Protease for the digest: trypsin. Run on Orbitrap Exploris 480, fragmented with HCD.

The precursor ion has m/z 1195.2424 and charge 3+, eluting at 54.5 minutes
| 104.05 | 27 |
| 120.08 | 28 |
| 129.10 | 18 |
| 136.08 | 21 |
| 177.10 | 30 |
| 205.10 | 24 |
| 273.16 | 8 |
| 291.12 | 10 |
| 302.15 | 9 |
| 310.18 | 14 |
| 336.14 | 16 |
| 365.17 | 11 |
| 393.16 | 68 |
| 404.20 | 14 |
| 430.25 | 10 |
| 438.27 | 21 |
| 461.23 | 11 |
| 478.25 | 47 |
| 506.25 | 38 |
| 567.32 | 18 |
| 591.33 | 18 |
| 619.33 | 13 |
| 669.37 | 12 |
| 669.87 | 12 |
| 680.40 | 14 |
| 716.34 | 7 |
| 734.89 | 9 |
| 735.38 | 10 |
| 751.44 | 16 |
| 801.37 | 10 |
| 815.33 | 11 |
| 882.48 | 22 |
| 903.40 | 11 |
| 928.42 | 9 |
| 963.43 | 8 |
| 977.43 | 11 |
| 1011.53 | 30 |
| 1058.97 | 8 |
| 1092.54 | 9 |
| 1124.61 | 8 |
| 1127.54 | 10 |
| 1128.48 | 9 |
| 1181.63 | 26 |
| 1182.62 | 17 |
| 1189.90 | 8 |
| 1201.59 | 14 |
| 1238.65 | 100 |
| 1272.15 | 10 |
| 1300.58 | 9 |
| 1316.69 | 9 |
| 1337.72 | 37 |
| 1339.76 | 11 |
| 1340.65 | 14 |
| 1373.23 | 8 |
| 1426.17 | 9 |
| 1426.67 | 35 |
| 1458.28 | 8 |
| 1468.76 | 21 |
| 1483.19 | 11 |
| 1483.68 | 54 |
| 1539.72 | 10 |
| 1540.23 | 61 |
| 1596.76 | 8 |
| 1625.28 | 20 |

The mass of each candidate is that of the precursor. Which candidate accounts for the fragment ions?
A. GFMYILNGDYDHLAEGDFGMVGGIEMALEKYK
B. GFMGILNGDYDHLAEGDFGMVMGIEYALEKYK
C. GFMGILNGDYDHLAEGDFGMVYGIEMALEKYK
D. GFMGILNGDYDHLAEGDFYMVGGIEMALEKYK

GFMGILNGDYDHLAEGDFYMVGGIEMALEKYK, listed as D.

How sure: 90%
Interpreted peaks:
104.05: immonium M
120.08: immonium F
129.10: y1-H2O
136.08: immonium Y
177.10: a2
205.10: b2
302.15: int. MGI
310.18: y2
336.14: b3
365.17: a4
393.16: b4
438.27: y3
478.25: a5
506.25: b5
567.32: y4
619.33: b6
669.37: y12²⁺
669.87: y12²⁺ M+1
680.40: y5
716.34: b7-NH3
734.89: y13²⁺
735.38: y13²⁺ M+1
751.44: y6
882.48: y7
903.40: b17²⁺
1011.53: y8
1124.61: y9
1181.63: y10
1238.65: y11
1337.72: y12
1426.17: y25²⁺
1468.76: y13
1483.19: y26²⁺
1539.72: y27²⁺